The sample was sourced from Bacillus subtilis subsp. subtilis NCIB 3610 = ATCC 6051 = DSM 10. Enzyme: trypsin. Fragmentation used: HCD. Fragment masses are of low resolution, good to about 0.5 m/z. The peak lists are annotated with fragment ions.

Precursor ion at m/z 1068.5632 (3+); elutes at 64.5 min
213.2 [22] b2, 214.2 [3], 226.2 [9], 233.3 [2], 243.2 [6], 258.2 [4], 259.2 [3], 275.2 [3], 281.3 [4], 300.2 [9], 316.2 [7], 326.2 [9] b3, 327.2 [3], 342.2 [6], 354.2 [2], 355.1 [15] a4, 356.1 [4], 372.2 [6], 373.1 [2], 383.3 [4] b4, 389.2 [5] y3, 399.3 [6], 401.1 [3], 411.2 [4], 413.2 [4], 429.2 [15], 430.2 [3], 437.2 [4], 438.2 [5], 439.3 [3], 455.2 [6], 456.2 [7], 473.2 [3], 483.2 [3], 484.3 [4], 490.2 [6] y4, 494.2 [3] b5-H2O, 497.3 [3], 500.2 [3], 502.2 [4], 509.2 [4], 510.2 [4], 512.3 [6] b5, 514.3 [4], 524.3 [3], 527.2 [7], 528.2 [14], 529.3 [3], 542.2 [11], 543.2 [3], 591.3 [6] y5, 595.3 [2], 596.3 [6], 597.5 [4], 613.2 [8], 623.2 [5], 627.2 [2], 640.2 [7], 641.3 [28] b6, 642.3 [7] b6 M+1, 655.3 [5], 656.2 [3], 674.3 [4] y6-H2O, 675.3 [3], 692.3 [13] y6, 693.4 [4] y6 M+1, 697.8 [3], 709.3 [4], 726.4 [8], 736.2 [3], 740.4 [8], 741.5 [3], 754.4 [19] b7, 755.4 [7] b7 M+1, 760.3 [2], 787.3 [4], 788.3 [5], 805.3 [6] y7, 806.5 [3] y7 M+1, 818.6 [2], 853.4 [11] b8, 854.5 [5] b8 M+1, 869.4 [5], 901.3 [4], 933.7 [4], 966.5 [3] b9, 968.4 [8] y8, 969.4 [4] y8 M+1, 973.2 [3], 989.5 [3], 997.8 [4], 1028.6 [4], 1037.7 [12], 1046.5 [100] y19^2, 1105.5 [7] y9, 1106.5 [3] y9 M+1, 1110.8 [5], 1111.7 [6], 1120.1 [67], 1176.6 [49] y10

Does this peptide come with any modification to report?
None to report.

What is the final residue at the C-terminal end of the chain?
Lysine, K.

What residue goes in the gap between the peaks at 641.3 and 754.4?
The separation is 113.1, consistent with leucine or isoleucine (L/I) at residue mass 113.1.

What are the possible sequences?
* LVLGEELVIFPQETAIGSMAHYITTTNQK: 99%